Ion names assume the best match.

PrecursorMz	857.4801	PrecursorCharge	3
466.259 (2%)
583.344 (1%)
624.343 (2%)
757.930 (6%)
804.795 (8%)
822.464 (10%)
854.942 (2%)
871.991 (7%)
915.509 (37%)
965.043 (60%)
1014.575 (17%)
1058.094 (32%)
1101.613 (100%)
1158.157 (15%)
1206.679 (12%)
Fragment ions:
- 757.930: y15²⁺
- 822.464: y16²⁺
- 871.991: y17²⁺
- 915.509: y18²⁺
- 965.043: y19²⁺
- 1014.575: y20²⁺
- 1058.094: y21²⁺
- 1101.613: y22²⁺
- 1158.157: y23²⁺
- 1206.679: y24²⁺
- 624.343: b7-H2O
- 583.344: int PISSVV
Interpretation: SAPISSVVSVETLLSSTGLSRPAVGR
P(correct): 0.90
Modified residues: none | Protein: Transcription termination factor MTEF1, chloroplastic (MTERF1, Q84X53) | Taxon: Arabidopsis thaliana | Neutral mass: 2569.418 Da

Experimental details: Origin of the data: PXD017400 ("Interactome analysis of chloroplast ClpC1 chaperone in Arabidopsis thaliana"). Source species: Arabidopsis thaliana. Experimental condition: material: rosette leaf, StrepTactin affinity eluate. Digestion protease: trypsin. Instrument used: Q Exactive.